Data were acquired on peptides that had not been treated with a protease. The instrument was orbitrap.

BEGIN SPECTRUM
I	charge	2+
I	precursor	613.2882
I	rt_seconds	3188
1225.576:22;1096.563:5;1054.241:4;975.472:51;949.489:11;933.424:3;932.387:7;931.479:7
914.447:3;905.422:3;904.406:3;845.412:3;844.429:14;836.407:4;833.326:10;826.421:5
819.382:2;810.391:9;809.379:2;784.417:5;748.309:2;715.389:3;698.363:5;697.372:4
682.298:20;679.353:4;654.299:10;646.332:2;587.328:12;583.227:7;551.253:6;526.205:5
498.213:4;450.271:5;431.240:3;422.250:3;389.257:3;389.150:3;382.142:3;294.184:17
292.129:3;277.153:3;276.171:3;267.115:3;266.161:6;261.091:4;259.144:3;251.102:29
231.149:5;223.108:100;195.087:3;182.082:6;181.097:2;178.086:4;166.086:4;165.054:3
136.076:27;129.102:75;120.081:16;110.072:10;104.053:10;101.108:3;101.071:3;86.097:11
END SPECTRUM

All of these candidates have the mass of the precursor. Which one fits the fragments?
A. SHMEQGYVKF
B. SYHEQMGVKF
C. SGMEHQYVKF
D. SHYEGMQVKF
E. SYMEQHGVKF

Select E (SYMEQHGVKF).

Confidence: near certain
Assigned peaks: 101.071 imm. Q | 101.108 imm. K | 104.053 imm. M | 110.072 imm. H | 120.081 imm. F | 136.076 imm. Y | 166.086 y1 | 195.087 internal HG | 223.108 a2 | 251.102 b2 | 261.091 internal ME | 276.171 y2-18 | 277.153 y2-17 | 294.184 y2 | 382.142 b3 | 389.150 internal MEQ | 422.250 internal HGVK | 450.271 y4 | 526.205 internal MEQH | 587.328 y5 | 698.363 y6-17 | 715.389 y6 | 826.421 y7-18 | 833.326 b7 | 844.429 y7 | 932.387 b8 | 975.472 y8